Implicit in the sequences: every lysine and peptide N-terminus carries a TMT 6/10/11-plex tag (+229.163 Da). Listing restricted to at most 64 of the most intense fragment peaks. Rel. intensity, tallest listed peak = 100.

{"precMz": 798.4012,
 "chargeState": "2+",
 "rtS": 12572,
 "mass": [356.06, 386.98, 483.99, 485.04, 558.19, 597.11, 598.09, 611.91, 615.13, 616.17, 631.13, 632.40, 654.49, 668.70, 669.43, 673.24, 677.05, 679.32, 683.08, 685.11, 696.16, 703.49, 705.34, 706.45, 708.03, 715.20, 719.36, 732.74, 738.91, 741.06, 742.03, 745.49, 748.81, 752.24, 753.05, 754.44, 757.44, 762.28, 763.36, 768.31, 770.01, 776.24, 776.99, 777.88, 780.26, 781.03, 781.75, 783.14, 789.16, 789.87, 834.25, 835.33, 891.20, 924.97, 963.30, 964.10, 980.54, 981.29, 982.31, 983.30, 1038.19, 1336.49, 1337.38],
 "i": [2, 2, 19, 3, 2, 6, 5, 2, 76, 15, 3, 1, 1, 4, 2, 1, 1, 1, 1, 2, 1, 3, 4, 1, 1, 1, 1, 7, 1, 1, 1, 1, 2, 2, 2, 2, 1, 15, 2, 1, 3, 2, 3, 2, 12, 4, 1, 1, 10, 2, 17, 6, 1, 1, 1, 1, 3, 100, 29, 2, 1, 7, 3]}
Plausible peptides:
* DVNFEFPE(-h2o)FQL (confidence 0.85)
* something else (confidence 0.15)
PTMs: dehydration on E8
Calculated monoisotopic mass: 1594.7870 Da
Intensity explained: 71%
Backbone bonds with an ion: 5 of 10
Protein match: Small ribosomal subunit protein eS7 (RPS7, P62081)
Position in protein: 184-194
Species: Homo sapiens
Neutral mass: 1594.788 Da
Peak assignments: 981.29 is b6, 615.13 is y5, 982.31 is b6 iso1, 834.25 is b5, 762.28 is y6, 616.17 is y5 iso1, 789.16 is prec-H2O²⁺, 1336.49 is b9, 597.11 is y5-H2O, 835.33 is b5 iso1, 705.34 is b4, 1337.38 is b9 iso1, 763.36 is y6 iso1, 558.19 is b3, 706.45 is b4 iso1

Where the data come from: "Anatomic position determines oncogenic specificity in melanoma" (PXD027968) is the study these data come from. Sampled organism(s): Homo sapiens. The sample: strain: WM3918; material: melanoma cells; genotype: CRKL overexpression; extract: anti-V5 immunoprecipitation; multiplexed groups: V5-tagged CRKL bait (6 replicates) and untagged CRKL control (5 replicates). Enzymatic digestion was performed using trypsin. Spectra were acquired by CID fragmentation; the instrument was Orbitrap Fusion Lumos. The fragment scans are low resolution (about ±0.5 m/z).